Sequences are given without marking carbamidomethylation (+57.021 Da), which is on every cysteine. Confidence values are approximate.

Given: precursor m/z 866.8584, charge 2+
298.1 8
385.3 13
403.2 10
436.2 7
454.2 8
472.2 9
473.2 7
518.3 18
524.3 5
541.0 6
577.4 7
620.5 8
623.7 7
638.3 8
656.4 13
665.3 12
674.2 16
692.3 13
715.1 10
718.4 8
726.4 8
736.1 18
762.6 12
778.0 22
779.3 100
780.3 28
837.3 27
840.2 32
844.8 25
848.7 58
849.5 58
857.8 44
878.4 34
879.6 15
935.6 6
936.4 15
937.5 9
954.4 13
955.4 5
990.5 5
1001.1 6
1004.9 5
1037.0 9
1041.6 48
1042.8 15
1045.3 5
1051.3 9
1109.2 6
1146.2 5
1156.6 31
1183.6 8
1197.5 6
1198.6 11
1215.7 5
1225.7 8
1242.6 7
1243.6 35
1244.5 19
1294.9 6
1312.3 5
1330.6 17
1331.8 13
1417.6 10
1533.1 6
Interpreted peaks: y4 518.3, y5 665.3, y6 779.3, y7 878.4, y8 1041.6, y9 1156.6, y10 1243.6, y11 1330.6, y12 1417.6, b4 403.2, b6 577.4, b7 692.3, b9 954.4, b11 1215.7, y10-H2O 1225.7, b3-H2O 298.1, b5-H2O 472.2, b7-H2O 674.2, b8-H2O 837.3, b9-H2O 936.4, b11-H2O 1197.5, y3-H2O or b4-H2O 385.3, precursor-H2O^2+ 857.8, y6 M+1 780.3, b9-H2O M+1 937.5, b9 M+1 955.4, y8 M+1 1042.8, y10 M+1 1244.5
Best match: EADSSSDYVNM(+15.99)DFTK(+8.01)
Confidence: confident
Modifications: oxidation on M11 and a heavy SILAC label on K15
Molecular formula: C65[13C]6H105N15[15N]2O31S
Calculated monoisotopic mass: 1731.7025 Da
Share of listed intensity explained: 56%
Cleavages seen: 9 of 14
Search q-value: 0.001
Taxon: Homo sapiens

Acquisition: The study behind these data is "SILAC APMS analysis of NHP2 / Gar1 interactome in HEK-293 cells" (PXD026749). Organism: Homo sapiens. Recorded for this sample: strain: HEK293 Flp-In T-REx; material: GFP-Trap immunoprecipitate from whole-cell extract; treatment: doxycycline induction of GFP-tagged bait; time: 3 h induction; extract: SDS-PAGE gel slices, in-gel trypsin digest; mixed silac conditions: parental control cells (light), GFP-NHP2 (medium), GFP-GAR1 (heavy). The digest was prepared with trypsin. The spectra were recorded on LTQ Orbitrap Elite. The fragment scans are low resolution (about ±0.5 m/z).